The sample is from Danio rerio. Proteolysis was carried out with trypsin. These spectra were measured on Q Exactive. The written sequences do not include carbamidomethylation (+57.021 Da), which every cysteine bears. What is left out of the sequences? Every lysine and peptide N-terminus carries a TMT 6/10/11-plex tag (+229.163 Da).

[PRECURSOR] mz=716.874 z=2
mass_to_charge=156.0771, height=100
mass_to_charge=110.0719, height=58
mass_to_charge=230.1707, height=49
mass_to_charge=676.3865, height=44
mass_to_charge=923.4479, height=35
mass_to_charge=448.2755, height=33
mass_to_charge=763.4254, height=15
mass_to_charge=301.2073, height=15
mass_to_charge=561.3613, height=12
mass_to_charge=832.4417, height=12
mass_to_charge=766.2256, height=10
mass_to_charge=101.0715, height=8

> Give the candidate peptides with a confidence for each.
AFIDSCLQLH (firm)

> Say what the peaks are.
[(156.0771, "y1"), (110.0719, "imm. H"), (230.1707, "tag ion"), (676.3865, "b4"), (923.4479, "b6"), (448.2755, "b2"), (763.4254, "b5"), (301.2073, "b1"), (561.3613, "b3"), (101.0715, "imm. Q")]

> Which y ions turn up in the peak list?
y1.

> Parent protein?
Long-chain specific acyl-CoA dehydrogenase, mitochondrial (acadl, Q7ZYX3), residues 358 to 367.

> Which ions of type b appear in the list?
b1, b2, b3, b4, b5 and b6.